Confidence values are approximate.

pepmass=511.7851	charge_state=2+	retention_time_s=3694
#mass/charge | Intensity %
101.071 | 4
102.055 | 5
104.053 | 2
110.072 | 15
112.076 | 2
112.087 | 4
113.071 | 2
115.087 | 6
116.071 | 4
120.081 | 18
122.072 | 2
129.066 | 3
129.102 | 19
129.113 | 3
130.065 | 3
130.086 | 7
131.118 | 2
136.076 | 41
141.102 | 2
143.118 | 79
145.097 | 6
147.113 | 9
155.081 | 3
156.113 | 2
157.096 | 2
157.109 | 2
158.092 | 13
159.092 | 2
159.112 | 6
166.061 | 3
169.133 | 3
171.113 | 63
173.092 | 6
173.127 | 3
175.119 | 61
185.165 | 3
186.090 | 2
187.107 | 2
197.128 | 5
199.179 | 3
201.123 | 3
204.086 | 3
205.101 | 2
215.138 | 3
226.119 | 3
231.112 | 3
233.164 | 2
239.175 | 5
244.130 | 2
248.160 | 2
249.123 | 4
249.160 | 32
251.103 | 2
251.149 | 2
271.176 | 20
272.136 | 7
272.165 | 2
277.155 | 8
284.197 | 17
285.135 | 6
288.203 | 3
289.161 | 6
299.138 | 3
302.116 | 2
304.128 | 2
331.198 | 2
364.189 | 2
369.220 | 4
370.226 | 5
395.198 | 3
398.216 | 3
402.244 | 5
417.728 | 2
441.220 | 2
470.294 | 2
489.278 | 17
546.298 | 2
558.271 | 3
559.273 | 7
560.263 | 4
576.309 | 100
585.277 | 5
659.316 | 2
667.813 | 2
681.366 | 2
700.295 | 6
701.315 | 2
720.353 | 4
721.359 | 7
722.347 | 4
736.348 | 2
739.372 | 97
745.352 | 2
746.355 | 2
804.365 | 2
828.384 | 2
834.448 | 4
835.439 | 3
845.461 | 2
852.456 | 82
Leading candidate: AVLYSSLNR
Probability correct: 99%
Modified residues: none
Chemical formula: C45H75N13O14
Precursor mass error: +0.0 ppm
Matched intensity: 69%
Cleavages seen: 7 of 8
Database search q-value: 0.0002
Precursor neutral mass: 1021.556 Da
Annotation: immonium R-NH3 112.087; immonium R 129.113; immonium Y 136.076; a2 143.118; y1-H2O 157.109; y1-NH3 158.092; b2 171.113; internal SL-CO 173.127; y1 175.119; internal SL 201.123; internal LY-CO 249.160; internal YS 251.103; y2-NH3 272.136; internal LY 277.155; b3 284.197; y2 289.161; internal LYS 364.189; y3 402.244; y7-H2O(2+) 417.728; y4 489.278; y5 576.309; y6-H2O 721.359; y6-NH3 722.347; y6 739.372; y7-H2O 834.448; y7 852.456

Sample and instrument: The sample was taken from Mus musculus. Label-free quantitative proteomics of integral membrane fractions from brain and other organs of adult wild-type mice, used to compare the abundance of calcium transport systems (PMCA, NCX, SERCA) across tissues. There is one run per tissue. Sample conditions: genotype: wild type; material: forebrain; extract: integral membrane fraction (carbonate-extracted); time: adult. The protein sample was treated with trypsin for digestion.